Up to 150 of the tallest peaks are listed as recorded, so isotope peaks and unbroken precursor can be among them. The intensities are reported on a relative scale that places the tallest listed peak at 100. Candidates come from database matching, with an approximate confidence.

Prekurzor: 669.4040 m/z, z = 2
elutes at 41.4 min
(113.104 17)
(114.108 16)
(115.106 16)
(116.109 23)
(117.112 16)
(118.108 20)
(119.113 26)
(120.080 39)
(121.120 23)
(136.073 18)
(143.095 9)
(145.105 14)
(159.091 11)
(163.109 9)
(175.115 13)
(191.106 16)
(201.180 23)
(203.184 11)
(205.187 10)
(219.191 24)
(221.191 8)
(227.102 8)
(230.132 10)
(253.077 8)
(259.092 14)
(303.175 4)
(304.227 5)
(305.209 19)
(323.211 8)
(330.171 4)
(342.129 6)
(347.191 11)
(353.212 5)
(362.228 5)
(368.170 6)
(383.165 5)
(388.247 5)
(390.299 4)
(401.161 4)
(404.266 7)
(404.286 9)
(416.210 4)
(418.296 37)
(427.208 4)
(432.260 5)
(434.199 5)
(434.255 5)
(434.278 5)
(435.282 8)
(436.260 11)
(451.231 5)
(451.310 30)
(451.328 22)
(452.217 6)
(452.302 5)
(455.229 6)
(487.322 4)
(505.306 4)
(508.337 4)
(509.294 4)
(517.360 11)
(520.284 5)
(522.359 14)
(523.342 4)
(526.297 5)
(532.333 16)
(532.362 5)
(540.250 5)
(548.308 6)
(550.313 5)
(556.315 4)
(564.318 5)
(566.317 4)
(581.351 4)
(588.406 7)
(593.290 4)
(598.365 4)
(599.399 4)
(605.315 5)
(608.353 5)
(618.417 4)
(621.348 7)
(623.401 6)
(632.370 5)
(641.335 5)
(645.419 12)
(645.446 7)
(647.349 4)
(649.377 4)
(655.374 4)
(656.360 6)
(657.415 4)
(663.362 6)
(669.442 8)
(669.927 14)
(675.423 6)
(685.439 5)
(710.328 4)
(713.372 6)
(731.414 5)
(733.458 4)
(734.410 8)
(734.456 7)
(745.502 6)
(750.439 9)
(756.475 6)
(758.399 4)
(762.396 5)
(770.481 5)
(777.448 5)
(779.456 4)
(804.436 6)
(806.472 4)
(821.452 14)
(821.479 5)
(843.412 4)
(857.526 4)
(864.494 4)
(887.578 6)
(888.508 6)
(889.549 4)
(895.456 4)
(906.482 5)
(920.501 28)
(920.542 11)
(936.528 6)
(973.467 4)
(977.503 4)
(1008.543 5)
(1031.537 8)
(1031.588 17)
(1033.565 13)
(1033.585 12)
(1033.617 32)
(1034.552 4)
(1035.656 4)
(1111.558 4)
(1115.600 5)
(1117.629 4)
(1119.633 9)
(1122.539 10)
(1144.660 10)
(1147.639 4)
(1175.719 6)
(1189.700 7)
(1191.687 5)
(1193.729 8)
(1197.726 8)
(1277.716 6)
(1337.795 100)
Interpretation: (itraq8)-LVASVLFER [good, 90%]
Modifications: an iTRAQ 8-plex tag on the N-terminus; Chemical formula: C55[13C]7H104N15[15N]O16; Calculated monoisotopic mass: 1336.8021 Da; Matched intensity: 21%; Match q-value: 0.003; Observed mass: 1336.793 Da; Residues the ladder does not order: F7-R9
Explained peaks:
451.231  y3
564.318  y4
821.452  y7
920.501  y8
418.296  b1
517.360  b2
588.406  b3
675.423  b4
887.578  b6
434.199  y3-NH3
804.436  y7-NH3
657.415  b4-H2O
390.299  a1
113.104  reporter ion
114.108  reporter ion
115.106  reporter ion
116.109  reporter ion
117.112  reporter ion
118.108  reporter ion
119.113  reporter ion
121.120  reporter ion

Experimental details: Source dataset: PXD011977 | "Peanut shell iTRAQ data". Origin (species): Arachis hypogaea. Conditions of this sample: run type: fraction series; material: shell; extract: high-pH reversed-phase peptide fraction; itraq channels: mixed treatment conditions. The proteins were cleaved with trypsin. Instrument for these spectra: TripleTOF 5600.